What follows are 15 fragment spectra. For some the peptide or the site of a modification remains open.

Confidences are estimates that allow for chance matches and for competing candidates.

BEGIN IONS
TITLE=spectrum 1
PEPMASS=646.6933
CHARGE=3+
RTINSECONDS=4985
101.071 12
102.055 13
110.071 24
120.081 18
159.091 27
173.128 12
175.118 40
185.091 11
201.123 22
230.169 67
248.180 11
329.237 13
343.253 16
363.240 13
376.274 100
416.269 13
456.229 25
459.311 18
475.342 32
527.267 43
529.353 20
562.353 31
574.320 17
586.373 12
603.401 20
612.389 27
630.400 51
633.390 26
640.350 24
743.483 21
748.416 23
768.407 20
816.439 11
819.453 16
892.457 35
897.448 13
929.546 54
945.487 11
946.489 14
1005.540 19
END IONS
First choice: not identified
Measured neutral mass: 1937.058 Da

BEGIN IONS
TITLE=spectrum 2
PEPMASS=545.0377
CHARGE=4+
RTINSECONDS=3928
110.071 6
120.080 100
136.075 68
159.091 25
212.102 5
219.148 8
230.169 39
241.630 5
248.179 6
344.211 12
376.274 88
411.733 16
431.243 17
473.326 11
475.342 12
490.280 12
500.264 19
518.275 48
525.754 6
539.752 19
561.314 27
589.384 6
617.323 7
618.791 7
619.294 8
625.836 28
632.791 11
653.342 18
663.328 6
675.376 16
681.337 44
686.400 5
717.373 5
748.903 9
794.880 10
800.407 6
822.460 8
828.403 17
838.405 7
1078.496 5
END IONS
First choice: unassigned
Measured neutral mass: 2176.122 Da

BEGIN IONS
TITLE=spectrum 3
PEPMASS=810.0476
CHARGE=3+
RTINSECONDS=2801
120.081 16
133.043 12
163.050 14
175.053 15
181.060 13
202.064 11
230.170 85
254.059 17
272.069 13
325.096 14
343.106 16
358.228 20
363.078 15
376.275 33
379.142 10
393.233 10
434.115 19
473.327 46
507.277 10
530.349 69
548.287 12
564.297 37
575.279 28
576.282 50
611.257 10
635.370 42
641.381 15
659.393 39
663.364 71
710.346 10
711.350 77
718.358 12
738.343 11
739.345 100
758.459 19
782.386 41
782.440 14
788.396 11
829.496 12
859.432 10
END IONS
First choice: [+229.1629]-C[+57.0215]C[+57.0215]AADDK[+42.0106]EAC[+57.0215]FAVEGPK[+229.1629] (possible)
Measured neutral mass: 2427.121 Da
Annotation: 230.170 [intact tag] | 530.349 [y3] | 473.327 [y2] | 659.393 [y4] | 376.275 [y1] | 758.459 [y5] | 120.081 [imm. F] | 641.381 [y4-H2O] | 829.496 [y6] | 133.043 [imm. C(cam)] | 379.142 [AC[+57.0215]F internal] | 611.257 [b8 2+]

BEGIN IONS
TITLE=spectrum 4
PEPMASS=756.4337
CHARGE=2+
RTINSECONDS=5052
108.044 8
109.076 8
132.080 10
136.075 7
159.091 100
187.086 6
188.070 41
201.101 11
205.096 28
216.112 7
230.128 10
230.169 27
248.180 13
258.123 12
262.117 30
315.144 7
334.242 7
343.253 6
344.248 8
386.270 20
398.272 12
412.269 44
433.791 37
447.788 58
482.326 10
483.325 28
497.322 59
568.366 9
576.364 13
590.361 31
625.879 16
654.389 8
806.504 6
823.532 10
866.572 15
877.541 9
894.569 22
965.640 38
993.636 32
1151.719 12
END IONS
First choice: [+229.1629]-RIPVQAVWAGW (confident)
Calculated mass: 1510.8612 Da
Precursor mass error: -5.5 ppm
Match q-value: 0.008
Measured neutral mass: 1510.853 Da
Cleavage: one end was not made by the enzyme
Order not shown by the fragments: I2-Q5
Annotation: 159.091 [imm. W] | 497.322 [b7 2+] | 447.788 [b6 2+] | 412.269 [b5 2+] | 965.640 [a7] | 993.636 [b7] | 590.361 [b8 2+] | 262.117 [y2] | 205.096 [y1] | 230.169 [intact tag] | 894.569 [b6] | 386.270 [b1] | 625.879 [b9 2+] | 866.572 [a6] | 258.123 [WA internal] | 823.532 [b5] | 482.326 [b2-NH3] | 230.128 [WA-CO internal] | 877.541 [b6-NH3] | 654.389 [b10 2+] | 315.144 [y3-H2O] | 806.504 [b5-NH3] | 187.086 [y1-H2O]

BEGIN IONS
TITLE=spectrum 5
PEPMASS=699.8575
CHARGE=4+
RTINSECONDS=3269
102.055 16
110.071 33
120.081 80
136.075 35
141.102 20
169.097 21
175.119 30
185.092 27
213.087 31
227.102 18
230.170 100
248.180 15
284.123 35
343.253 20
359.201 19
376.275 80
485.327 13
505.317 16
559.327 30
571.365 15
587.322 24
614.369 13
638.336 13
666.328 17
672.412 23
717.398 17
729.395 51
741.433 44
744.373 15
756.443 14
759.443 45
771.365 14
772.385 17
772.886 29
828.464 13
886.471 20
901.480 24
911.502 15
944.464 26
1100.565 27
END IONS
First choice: [+229.1629]-LAAEDVTFIGPDTHAIQAM[+15.9949]GDK[+229.1629] and a sodium ion in place of a proton (+21.982 Da), position not fixed by the fragments (unlikely)
Measured neutral mass: 2795.401 Da
Annotation: 230.170 [intact tag] | 120.081 [imm. F] | 376.275 [y1] | 729.395 [b5] | 110.071 [imm. H] | 1100.565 [y8] | 343.253 [b1] | 102.055 [imm. E] | 911.502 [b7-H2O] | 771.365 [y19 3+] | 828.464 [b6] | 485.327 [b3] | 614.369 [b4]

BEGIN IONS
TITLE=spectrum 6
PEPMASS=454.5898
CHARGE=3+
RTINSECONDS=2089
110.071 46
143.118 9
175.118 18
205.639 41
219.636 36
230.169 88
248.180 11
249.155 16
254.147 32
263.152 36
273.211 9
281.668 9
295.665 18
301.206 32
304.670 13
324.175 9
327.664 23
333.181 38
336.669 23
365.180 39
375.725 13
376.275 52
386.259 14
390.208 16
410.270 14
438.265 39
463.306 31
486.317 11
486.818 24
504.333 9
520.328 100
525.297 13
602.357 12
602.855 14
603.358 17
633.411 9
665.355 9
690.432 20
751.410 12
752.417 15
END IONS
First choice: [+229.1629]-AHSM[+15.9949]GLGSK[+229.1629] (confident)
Calculated mass: 1360.7539 Da
Precursor mass error: -4.6 ppm
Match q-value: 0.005
Measured neutral mass: 1360.748 Da
Cleavage: one end was not made by the enzyme
Order not shown by the fragments: none
Annotation: 520.328 [y3] | 230.169 [intact tag] | 376.275 [y1] | 110.071 [imm. H] | 365.180 [b5 2+] | 438.265 [b2] | 263.152 [b3 2+] | 219.636 [b2 2+] | 301.206 [b1] | 254.147 [b3-H2O 2+] | 463.306 [y2] | 336.669 [b4 2+] | 327.664 [b4-H2O 2+] | 690.432 [y5] | 410.270 [a2] | 525.297 [b3] | 633.411 [y4] | 273.211 [a1] | 665.355 [b5-CH4SO]

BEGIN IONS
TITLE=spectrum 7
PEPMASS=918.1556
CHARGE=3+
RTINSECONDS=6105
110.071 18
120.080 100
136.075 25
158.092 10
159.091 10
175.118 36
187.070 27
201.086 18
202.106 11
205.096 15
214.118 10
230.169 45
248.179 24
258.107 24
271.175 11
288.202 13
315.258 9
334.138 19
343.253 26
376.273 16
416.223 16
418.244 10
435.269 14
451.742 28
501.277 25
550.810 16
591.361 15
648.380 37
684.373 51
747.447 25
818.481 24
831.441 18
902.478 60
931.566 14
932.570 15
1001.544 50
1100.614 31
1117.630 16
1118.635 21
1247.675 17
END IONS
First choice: [+229.1629]-LPEDFAVVFGEAEGELAVGGVFLR via the M+2 peak (confident)
Calculated mass: 2749.4530 Da
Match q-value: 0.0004
Measured neutral mass: 2751.445 Da (M+2 peak)
Order not shown by the fragments: P2-D4, G10-E13, G14-E15, G20-V21
Annotation: 120.080 [imm. F] | 902.478 [b6] | 684.373 [b4] | 1001.544 [b7] | 230.169 [intact tag] | 648.380 [y6] | 175.118 [y1] | 1100.614 [b8] | 187.070 [GE internal] | 343.253 [b1] | 747.447 [y7] | 818.481 [y8] | 258.107 [GEA internal] | 1118.635 [y11 iso1] | 334.138 [DFA internal] | 201.086 [EA internal] | 831.441 [b5] | 1247.675 [b9] | 1117.630 [y11] | 550.810 [y11-NH3 2+] | 932.570 [y9 iso1] | 205.096 [FG internal] | 591.361 [y5] | 931.566 [y9] | 435.269 [y3] | 288.202 [y2] | 271.175 [y2-NH3] | 418.244 [y3-NH3] | 158.092 [y1-NH3] | 214.118 [VGG internal] | 315.258 [a1]

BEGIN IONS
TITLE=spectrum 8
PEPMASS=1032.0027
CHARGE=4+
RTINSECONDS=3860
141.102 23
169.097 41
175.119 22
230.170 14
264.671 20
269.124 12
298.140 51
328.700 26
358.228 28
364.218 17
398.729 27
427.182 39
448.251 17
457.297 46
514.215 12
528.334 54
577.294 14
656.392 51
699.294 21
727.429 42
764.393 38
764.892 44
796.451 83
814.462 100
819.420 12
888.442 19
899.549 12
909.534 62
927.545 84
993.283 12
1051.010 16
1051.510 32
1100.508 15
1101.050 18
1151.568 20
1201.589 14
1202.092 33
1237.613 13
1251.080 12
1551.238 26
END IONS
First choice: [+229.1629]-QVAQASIPAEESNATTVSTQAADVPTRADS[+79.9663]IEETATR (probable)
Calculated mass: 4123.9750 Da
Precursor mass error: +1.6 ppm
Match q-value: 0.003
Measured neutral mass: 4123.982 Da
Order not shown by the fragments: P8-S30, I31-E32, T34-T36
Annotation: 814.462 [b6] | 927.545 [b7] | 796.451 [b6-H2O] | 909.534 [b7-H2O] | 528.334 [b3] | 656.392 [b4] | 298.140 [PAE internal] | 457.297 [b2] | 764.892 [y14-H3PO4 2+ iso1] | 727.429 [b5] | 169.097 [PA internal] | 427.182 [PAEE internal] | 764.393 [y14-H3PO4 2+] | 1202.092 [y23-H3PO4 2+ iso1] | 1051.510 [y20-H3PO4 2+ iso1] | 358.228 [b1] | 141.102 [PA-CO internal] | 175.119 [y1] | 888.442 [y8-H3PO4] | 448.251 [y4] | 1051.010 [y20-H3PO4 2+] | 577.294 [y5] | 1201.589 [y23-H3PO4 2+] | 230.170 [intact tag] | 514.215 [PAEES internal] | 899.549 [a7] | 819.420 [y7]

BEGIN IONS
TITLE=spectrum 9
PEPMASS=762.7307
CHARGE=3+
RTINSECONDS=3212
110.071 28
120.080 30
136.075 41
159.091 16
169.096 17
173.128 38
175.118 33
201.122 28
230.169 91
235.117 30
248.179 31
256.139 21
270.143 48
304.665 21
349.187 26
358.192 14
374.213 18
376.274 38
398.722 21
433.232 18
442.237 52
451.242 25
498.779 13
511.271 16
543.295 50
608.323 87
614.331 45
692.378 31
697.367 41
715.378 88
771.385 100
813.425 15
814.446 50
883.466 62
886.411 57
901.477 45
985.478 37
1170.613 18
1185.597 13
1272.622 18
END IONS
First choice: [+229.1629]-PTDATVSLSSLVDYPHQAR (confident)
Calculated mass: 2285.1855 Da
Precursor mass error: -6.6 ppm
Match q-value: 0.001
Measured neutral mass: 2285.170 Da
Order not shown by the fragments: P1-D3, S10-L11, Q17-A18
Annotation: 771.385 [y6] | 230.169 [intact tag] | 715.378 [b5] | 608.323 [y5] | 883.466 [b7-H2O] | 886.411 [y7] | 814.446 [b6] | 543.295 [b3] | 614.331 [b4] | 901.477 [b7] | 697.367 [b5-H2O] | 136.075 [imm. Y] | 173.128 [TV-CO internal] | 985.478 [y8] | 175.118 [y1] | 235.117 [PH internal] | 201.122 [TV internal] | 110.071 [imm. H] | 256.139 [y4 2+] | 304.665 [y5 2+] | 1272.622 [y11] | 374.213 [y3] | 1170.613 [b10-H2O] | 511.271 [y4] | 1185.597 [y10]

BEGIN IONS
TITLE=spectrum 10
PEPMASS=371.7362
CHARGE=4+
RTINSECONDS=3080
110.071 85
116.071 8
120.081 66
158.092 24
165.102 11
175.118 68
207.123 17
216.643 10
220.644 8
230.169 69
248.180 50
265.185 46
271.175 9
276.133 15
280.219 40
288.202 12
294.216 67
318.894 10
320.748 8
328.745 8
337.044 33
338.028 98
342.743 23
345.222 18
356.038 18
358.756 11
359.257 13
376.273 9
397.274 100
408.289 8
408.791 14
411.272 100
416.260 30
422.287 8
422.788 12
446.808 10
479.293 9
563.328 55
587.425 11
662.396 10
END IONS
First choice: [+229.1629]-K[+229.1629]PHVFQLR via the M+1 peak (confident)
Calculated mass: 1481.9236 Da
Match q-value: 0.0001
Measured neutral mass: 1482.916 Da (M+1 peak)
Order not shown by the fragments: none
Annotation: 411.272 [b3 2+] | 110.071 [imm. H] | 230.169 [intact tag] | 175.118 [y1] | 294.216 [b1 2+] | 120.081 [imm. F] | 563.328 [y4] | 416.260 [y3] | 158.092 [y1-NH3] | 342.743 [b2 2+] | 276.133 [FQ internal] | 288.202 [y2] | 587.425 [b1] | 662.396 [y5] | 271.175 [y2-NH3]

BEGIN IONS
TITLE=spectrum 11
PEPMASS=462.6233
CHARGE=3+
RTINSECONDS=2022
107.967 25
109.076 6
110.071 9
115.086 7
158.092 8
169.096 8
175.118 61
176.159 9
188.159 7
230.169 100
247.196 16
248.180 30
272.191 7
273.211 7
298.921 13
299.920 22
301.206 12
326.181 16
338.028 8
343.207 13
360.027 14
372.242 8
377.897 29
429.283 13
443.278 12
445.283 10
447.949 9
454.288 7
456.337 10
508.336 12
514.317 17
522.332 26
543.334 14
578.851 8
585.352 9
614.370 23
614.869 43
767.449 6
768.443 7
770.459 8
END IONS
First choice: [+229.1629]-AAAAATK[+229.1629]PAR (confident)
Calculated mass: 1384.8556 Da
Precursor mass error: -5.4 ppm
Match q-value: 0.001
Measured neutral mass: 1384.848 Da
Cleavage: one end was not made by the enzyme
Order not shown by the fragments: T6-K7, P8-A9
Annotation: 230.169 [intact tag] | 175.118 [y1] | 522.332 [b7 2+] | 514.317 [b4] | 326.181 [y3-NH3] | 543.334 [y9 2+] | 343.207 [y3] | 443.278 [b3] | 301.206 [b1] | 585.352 [b5] | 158.092 [y1-NH3] | 372.242 [b2] | 273.211 [a1]

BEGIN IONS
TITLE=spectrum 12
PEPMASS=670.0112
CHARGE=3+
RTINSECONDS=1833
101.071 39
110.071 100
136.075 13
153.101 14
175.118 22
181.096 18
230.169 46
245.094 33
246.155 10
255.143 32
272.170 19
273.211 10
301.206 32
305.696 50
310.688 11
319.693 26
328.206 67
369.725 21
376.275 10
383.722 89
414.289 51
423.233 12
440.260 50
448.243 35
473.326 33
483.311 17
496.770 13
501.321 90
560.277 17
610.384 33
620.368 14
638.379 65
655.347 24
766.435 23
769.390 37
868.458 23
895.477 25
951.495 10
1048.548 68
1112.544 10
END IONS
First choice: [+229.1629]-ALSHQEPM[+15.9949]VNSQPAPR via the M+1 peak (confident)
Calculated mass: 2006.0206 Da
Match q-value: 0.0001
Measured neutral mass: 2007.012 Da (M+1 peak)
Order not shown by the fragments: S11-Q12, P13-A14
Annotation: 110.071 [imm. H] | 501.321 [b3] | 383.722 [b5 2+] | 1048.548 [y10-CH4SO] | 638.379 [b4] | 414.289 [b2] | 440.260 [y4] | 230.169 [intact tag] | 101.071 [imm. Q] | 769.390 [y7] | 448.243 [b6 2+] | 245.094 [PM[+15.9949] internal] | 473.326 [a3] | 610.384 [a4] | 255.143 [y2-NH3] | 301.206 [b1] | 319.693 [b4 2+] | 895.477 [b6] | 655.347 [y6] | 766.435 [b5] | 868.458 [y8] | 175.118 [y1] | 272.170 [y2] | 483.311 [b3-H2O] | 620.368 [b4-H2O] | 496.770 [b7 2+] | 423.233 [y4-NH3] | 310.688 [b4-H2O 2+] | 951.495 [y9-CH4SO] | 273.211 [a1] | 1112.544 [y10]

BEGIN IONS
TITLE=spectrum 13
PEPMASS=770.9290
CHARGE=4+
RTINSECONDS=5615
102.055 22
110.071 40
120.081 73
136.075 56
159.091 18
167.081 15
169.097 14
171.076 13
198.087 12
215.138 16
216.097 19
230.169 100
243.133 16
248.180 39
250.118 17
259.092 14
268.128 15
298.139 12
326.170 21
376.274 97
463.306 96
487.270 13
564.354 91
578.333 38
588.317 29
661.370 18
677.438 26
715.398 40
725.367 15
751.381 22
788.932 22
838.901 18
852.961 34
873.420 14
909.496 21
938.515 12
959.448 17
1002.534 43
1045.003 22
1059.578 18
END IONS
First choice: [+229.1629]-VEEEQDLK[+229.1629]FQIGELANTLTSK[+229.1629] via the M+1 peak (likely); else [+229.1629]-VEEEQDLK[+229.1629]FQIGELAN[+0.9840]TLTSK[+229.1629] (unlikely)
The 1 Da shift has two readings: isotope or deamidation.
Measured neutral mass: 3079.687 Da (M+1 peak)
Annotation under the best match: 230.169 [intact tag] | 376.274 [y1] | 463.306 [y2] | 564.354 [y3] | 120.081 [imm. F] | 1002.534 [b13 2+] | 715.398 [b8 2+] | 852.961 [b10 2+] | 677.438 [y4] | 102.055 [imm. E] | 788.932 [b9 2+] | 909.496 [b11 2+] | 216.097 [NT internal] | 959.448 [b6] | 215.138 [TL internal] | 243.133 [EL internal] | 259.092 [EE internal] | 198.087 [NT-H2O internal]

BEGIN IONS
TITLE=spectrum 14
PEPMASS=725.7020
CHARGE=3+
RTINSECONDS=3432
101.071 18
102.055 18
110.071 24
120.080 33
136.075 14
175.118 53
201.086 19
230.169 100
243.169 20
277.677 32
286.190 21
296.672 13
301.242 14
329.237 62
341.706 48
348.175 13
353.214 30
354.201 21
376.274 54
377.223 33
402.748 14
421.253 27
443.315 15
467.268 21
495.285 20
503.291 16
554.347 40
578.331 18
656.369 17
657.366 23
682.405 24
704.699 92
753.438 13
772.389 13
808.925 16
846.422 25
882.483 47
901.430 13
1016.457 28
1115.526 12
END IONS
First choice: [+229.1629]-VPQQAELVDEDAM[+15.9949]SQIR via the M+1 peak (probable)
Calculated mass: 2173.0888 Da
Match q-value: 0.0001
Measured neutral mass: 2174.084 Da (M+1 peak)
Order not shown by the fragments: P2-Q3, L7-M13, S14-I16
Annotation: 230.169 [intact tag] | 329.237 [b1] | 175.118 [y1] | 882.483 [b6] | 554.347 [b3] | 1016.457 [y9-CH4SO] | 682.405 [b4] | 657.366 [y6-CH4SO] | 102.055 [imm. E] | 101.071 [imm. Q] | 503.291 [y4] | 301.242 [a1] | 772.389 [y7-CH4SO] | 901.430 [y8-CH4SO] | 753.438 [b5] | 1115.526 [y10-CH4SO]

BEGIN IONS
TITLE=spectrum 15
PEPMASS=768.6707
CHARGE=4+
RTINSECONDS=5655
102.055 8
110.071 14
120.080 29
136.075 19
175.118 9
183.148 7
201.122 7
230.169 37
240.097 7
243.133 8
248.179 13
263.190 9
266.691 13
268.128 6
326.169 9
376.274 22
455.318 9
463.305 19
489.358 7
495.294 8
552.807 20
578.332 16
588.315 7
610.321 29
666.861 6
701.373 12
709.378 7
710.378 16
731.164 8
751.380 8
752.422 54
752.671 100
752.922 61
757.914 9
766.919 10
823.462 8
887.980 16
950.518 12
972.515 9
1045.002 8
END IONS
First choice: [+229.1629]-C[+57.0215]K[+229.1629]LEDDLSLLEIFVEM[+15.9949]EK[+229.1629]R via the M+1 peak (confident)
Calculated mass: 3069.6699 Da
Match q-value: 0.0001
Measured neutral mass: 3070.654 Da (M+1 peak)
Order not shown by the fragments: C1-E4, I12-E17
Annotation: 752.671 [parent-CH4SO 4+ iso1] | 752.922 [parent-CH4SO 4+ iso2] | 752.422 [parent-CH4SO 4+] | 230.169 [intact tag] | 610.321 [b6 2+] | 120.080 [imm. F] | 552.807 [b5 2+] | 887.980 [b11 2+] | 710.378 [b8 2+] | 266.691 [y2 2+] | 701.373 [b8-H2O 2+] | 766.919 [b9 2+] | 175.118 [y1] | 757.914 [b9-H2O 2+] | 823.462 [b10 2+] | 102.055 [imm. E] | 495.294 [b4 2+] | 666.861 [b7 2+]

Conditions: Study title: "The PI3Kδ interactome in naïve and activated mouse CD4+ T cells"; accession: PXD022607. Sample origin: Mus musculus. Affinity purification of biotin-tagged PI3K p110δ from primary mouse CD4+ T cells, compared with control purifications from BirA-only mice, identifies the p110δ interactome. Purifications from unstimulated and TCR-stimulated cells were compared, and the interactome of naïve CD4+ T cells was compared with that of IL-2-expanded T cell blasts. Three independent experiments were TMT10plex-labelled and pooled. The sample: material: CD4+ T cell blasts; extract: streptavidin affinity purification; mixed: p110δ-AviTag vs control pull-down, unstimulated vs TCR-stimulated. Peptides were produced with trypsin as the protease. Instrument and fragmentation method: Q Exactive Plus, HCD.